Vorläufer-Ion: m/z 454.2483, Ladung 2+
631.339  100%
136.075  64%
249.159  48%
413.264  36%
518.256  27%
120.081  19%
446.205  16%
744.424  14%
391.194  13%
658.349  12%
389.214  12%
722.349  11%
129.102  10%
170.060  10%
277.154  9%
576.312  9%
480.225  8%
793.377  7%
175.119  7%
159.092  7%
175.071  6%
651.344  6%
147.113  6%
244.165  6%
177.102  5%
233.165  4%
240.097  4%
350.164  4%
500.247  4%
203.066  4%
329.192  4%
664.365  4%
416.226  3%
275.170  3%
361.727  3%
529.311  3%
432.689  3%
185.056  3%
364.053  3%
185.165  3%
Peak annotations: 147.11 y1, 275.17 y3, 389.21 y4, 518.26 y5, 631.34 y6, 744.42 y7, 277.15 b2, 129.10 y1-H2O, 500.25 y5-H2O, 249.16 a2, 136.08 Imm-Y
Peptide matches:
1. YLIENGAK, probability 0.99
Modifications: none | Chemical formula: C41H66N10O13 | Bond coverage: 6 of 7 | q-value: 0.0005 | Protein match: Phosphoglycerate kinase 1, chloroplastic (PGK1, Q9LD57) | Protein's organism: Arabidopsis thaliana

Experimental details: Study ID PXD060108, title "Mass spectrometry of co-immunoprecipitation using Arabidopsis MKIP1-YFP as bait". The sample analysed here came from Arabidopsis thaliana. Co-immunoprecipitation with anti-YFP beads coupled to shotgun proteomics was used to identify proteins bound to the plastid protein MKIP1 in Arabidopsis lines expressing MKIP1-YFP, with untransformed wild-type (Col-0) plants as controls. Three independent experiments with multiple replicate plants were analysed separately. Digestion was done with trypsin. The experiment used Q Exactive as its mass spectrometer. Fragments with a clear isotope pattern were recalculated as singly charged ions.